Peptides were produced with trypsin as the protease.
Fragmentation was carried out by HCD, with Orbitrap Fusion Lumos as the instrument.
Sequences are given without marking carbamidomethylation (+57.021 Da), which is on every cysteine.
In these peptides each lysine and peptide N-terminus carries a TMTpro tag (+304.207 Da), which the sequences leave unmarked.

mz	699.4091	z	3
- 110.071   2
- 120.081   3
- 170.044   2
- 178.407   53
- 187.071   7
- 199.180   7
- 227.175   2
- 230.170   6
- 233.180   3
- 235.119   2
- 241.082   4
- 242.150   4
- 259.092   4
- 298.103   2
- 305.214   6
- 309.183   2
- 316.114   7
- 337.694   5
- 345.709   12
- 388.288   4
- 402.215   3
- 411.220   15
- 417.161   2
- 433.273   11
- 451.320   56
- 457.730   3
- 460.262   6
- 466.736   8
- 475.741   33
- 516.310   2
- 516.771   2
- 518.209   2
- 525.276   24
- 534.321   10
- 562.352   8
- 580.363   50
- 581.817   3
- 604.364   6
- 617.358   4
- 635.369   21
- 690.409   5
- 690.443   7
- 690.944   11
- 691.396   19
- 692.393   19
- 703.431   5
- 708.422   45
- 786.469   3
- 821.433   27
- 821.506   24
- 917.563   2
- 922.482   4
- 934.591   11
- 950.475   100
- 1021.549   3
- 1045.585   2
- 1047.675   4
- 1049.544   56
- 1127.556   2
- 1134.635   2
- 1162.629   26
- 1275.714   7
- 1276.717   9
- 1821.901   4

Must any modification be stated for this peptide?
None.

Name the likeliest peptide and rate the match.
QTTGEEVLLIQEK
Confidence: confident, 99%
Alternatives: none found

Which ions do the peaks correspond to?
mz,ion
451.320,y1
580.363,y2
708.422,y3
821.506,y4
934.591,y5
1047.675,y6
433.273,b1
534.321,b2
635.369,b3
692.393,b4
821.433,b5
950.475,b6
1049.544,b7
1162.629,b8
1275.714,b9
562.352,y2-18
690.409,y3-18
691.396,y3-17
345.709,y3-18^2
917.563,y5-17
516.310,b2-18
617.358,b3-18
922.482,a6
1021.549,a7
1134.635,a8
187.071,GE internal
199.180,LL-28 internal
227.175,LL internal
241.082,EE-18 internal
242.150,IQ internal
259.092,EE internal
298.103,GEE-18 internal
316.114,GEE internal
417.161,TGEE internal
305.214,tag ion
1276.717,b9 13C

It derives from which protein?
Microtubule-actin cross-linking factor 1, isoforms 6/7 (MACF1, O94854), residues 1650 to 1662.

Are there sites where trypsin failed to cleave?
Count: 0.